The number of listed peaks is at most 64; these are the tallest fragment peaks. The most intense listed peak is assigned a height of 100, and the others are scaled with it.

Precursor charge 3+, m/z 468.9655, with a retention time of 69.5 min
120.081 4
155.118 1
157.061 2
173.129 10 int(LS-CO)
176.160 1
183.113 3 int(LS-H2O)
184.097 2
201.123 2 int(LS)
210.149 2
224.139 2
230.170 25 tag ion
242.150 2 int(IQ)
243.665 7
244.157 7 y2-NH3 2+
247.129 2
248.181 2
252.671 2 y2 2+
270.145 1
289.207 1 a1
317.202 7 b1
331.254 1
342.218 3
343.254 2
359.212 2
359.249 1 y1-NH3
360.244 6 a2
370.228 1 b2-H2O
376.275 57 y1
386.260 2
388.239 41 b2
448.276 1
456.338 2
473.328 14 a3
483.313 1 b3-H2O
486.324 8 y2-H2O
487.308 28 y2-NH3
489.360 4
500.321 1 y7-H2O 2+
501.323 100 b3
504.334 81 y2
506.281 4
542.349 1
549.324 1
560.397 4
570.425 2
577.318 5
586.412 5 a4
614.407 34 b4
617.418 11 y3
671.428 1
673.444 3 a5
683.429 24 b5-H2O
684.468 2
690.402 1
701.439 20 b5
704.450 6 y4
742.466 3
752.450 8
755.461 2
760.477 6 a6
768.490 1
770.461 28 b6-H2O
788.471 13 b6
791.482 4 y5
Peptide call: (tmt)-SALLSSIQK(tmt)
Estimated confidence: 99%
Formula: C57[13C]8H115N13[15N]2O18
Monoisotopic mass: 1403.8754 Da
Share of listed intensity explained: 87%
Cleavages seen: 8 of 8
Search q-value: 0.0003
Residues the ladder does not order: none

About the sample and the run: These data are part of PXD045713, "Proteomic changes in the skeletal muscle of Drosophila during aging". Material from Drosophila melanogaster was analysed. Conditions of this sample: run type: fraction series; strain: w1118; material: thorax (skeletal muscle), male; mixed conditions: age 1 week and 8 weeks; fraction: 13. Digestion of the proteins employed trypsin. Fragment spectra were generated by HCD and measured on Orbitrap Fusion.